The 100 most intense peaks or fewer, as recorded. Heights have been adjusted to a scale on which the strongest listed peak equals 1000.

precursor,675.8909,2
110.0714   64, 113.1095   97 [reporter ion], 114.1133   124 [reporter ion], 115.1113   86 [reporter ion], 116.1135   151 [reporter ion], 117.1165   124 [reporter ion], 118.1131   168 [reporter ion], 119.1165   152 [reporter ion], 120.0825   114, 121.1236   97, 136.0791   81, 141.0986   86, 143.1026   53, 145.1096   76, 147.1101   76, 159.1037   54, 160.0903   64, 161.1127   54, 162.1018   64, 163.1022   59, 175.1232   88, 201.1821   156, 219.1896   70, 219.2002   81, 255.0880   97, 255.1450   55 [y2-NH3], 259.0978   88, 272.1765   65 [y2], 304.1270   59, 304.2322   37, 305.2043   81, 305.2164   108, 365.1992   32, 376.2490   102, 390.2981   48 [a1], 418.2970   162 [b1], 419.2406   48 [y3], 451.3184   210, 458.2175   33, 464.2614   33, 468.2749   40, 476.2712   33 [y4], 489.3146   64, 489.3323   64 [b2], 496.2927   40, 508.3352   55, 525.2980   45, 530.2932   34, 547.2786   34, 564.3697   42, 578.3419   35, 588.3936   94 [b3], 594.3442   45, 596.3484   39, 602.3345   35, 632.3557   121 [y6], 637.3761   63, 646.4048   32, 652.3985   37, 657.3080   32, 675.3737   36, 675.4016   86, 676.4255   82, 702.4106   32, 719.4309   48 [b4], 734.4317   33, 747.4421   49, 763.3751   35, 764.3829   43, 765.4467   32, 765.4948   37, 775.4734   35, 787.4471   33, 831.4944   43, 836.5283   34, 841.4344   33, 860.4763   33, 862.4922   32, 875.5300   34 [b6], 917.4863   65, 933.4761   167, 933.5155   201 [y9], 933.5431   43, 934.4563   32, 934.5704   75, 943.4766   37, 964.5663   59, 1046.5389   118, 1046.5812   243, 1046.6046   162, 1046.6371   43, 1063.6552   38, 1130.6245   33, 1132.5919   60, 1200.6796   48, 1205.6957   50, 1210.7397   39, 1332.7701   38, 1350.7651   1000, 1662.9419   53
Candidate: (itraq8)-IAVMVGGFPR
Probability: 80%
Other candidates: nothing close
Neutral mass: 1349.767 Da

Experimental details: Source organism: Arachis hypogaea. Conditions of this sample: run type: fraction series; material: shell; extract: high-pH reversed-phase peptide fraction; itraq channels: mixed treatment conditions. Protease for the digest: trypsin. Data acquired on TripleTOF 5600.